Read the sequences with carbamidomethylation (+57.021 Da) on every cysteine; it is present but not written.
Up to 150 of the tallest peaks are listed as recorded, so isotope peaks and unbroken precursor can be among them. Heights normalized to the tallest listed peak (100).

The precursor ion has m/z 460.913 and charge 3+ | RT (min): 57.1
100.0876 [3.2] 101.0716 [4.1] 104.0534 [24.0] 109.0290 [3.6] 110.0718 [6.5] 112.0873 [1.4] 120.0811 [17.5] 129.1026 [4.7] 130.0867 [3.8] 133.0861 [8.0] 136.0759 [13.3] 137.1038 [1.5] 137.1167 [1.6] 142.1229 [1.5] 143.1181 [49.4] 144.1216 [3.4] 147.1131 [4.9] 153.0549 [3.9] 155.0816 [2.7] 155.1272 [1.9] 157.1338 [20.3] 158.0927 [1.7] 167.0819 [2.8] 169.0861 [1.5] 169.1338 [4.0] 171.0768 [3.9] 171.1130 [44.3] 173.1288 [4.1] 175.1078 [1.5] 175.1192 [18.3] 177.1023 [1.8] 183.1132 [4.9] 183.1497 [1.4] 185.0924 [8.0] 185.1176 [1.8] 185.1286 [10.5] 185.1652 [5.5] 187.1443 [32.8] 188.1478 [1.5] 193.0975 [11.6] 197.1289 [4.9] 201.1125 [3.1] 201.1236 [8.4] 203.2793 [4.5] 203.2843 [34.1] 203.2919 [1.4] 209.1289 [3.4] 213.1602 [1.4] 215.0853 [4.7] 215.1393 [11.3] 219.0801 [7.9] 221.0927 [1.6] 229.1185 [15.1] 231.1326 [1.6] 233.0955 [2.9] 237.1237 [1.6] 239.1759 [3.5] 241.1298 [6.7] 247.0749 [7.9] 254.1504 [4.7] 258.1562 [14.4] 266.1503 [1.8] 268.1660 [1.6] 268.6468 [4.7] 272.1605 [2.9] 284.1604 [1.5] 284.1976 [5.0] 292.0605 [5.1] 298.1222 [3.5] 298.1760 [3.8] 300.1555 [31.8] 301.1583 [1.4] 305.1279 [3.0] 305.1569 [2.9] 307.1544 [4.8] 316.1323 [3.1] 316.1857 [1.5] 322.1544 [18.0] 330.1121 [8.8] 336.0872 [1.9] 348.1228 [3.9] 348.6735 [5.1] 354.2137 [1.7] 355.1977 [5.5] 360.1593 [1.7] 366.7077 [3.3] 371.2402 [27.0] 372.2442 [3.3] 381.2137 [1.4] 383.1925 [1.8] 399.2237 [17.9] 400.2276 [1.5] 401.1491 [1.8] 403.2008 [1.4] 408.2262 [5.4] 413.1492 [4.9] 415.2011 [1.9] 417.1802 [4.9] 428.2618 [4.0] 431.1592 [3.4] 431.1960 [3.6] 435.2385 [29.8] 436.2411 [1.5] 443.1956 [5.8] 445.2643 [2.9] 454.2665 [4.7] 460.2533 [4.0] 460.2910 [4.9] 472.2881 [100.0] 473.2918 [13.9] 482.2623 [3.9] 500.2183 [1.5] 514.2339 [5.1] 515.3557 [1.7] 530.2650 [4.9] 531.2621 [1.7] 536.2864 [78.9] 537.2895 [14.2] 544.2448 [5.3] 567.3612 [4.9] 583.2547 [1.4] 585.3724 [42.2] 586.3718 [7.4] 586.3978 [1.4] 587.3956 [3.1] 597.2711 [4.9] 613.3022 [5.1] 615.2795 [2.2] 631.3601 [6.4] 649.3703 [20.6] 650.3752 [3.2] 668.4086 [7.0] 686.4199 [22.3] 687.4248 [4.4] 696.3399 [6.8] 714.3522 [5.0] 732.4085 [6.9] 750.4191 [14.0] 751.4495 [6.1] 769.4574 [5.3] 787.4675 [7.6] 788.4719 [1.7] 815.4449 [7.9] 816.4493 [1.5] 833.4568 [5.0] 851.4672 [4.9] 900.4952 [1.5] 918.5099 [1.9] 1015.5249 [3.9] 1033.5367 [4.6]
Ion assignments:
| m/z | ion |
|---|---|
| 104.05 | immonium M |
| 112.09 | immonium R-NH3 |
| 143.12 | a2 |
| 144.12 | a2 M+1 |
| 158.09 | y1-NH3 |
| 171.11 | b2 |
| 175.12 | y1 |
| 258.16 | y2-CH4SO |
| 268.65 | y4(2+) |
| 284.20 | b3 |
| 300.16 | ALD internal |
| 301.16 | ALD internal M+1 |
| 305.13 | y2-NH3 |
| 316.19 | y5-H2O(2+) |
| 322.15 | y2 |
| 330.11 | DMT-H2O internal |
| 348.12 | DMT internal |
| 360.16 | LDM internal |
| 366.71 | y6-H2O(2+) |
| 371.24 | y3-CH4SO |
| 372.24 | y3-CH4SO M+1 |
| 381.21 | b4-H2O |
| 399.22 | b4 |
| 400.23 | b4 M+1 |
| 431.20 | ALDM internal |
| 435.24 | y3 |
| 436.24 | y3 M+1 |
| 472.29 | y4-CH4SO |
| 473.29 | y4-CH4SO M+1 |
| 530.27 | b5 |
| 536.29 | y4 |
| 537.29 | y4 M+1 |
| 585.37 | y5-CH4SO |
| 586.37 | y5-CH4SO M+1 |
| 613.30 | b6-H2O |
| 631.36 | y5-H2O |
| 649.37 | y5 |
| 650.38 | y5 M+1 |
| 686.42 | y6-CH4SO |
| 687.42 | y6-CH4SO M+1 |
| 714.35 | b7-H2O |
| 732.41 | y6-H2O |
| 750.42 | y6 |
| 787.47 | y7-CH4SO |
| 788.47 | y7-CH4SO M+1 |
| 833.46 | y7-H2O |
| 851.47 | y7 |
| 918.51 | y8-CH4SO |
| 1033.54 | y9-CH4SO |
Putative peptide: VALDMTTLTIM(ox)R (prob. 99%)
Modified residues: oxidation on M11; Chemical formula: C58H105N15O19S2; Calculated monoisotopic mass: 1379.7153 Da; Organism: Homo sapiens; Residues the ladder does not order: V1-A2

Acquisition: The sample was prepared from Homo sapiens. Sample conditions: strain: HEK293; material: cells; method: SILAC labelling; fraction: 03. Digest: trypsin. Fragmentation type: HCD.